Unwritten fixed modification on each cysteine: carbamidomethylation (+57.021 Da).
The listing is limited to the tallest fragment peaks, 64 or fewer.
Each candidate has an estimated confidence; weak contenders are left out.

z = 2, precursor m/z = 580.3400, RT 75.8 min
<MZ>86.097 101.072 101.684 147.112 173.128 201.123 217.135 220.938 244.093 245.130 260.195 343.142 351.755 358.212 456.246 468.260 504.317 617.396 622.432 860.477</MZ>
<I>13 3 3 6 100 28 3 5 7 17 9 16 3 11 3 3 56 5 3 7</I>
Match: SIVDQIPFIK
Confidence in the match: 99%
Mods: none
Precursor error: +0.5 ppm
Share of listed intensity explained: 83%
Cleavages seen: 6 of 9
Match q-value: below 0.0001
Taxon: Streptococcus pneumoniae
Precursor neutral mass: 1158.665 Da
Residues whose order the peaks leave open: S1-I2, D4-Q5, P7-F8
Matched peaks: a2 (173.128), y4 (504.317), b2 (201.123), imm(L/I) (86.097), internal IPF (358.212), y2 (260.195), internal DQ (244.093), y7 (860.477), y1 (147.112), y5 (617.396), imm(Q) (101.072), internal IVDQ (456.246)

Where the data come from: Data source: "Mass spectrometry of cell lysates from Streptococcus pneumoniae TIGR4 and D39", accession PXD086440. The study covers Streptococcus pneumoniae TIGR4 and Streptococcus pneumoniae D39. Recorded for this sample: strain: D39; genotype: wild type; material: cell lysate; extract: size-exclusion fractions 4-5, >10 kDa, SDS-PAGE band. Digestion enzyme: trypsin. Analysis was carried out on Q Exactive HF.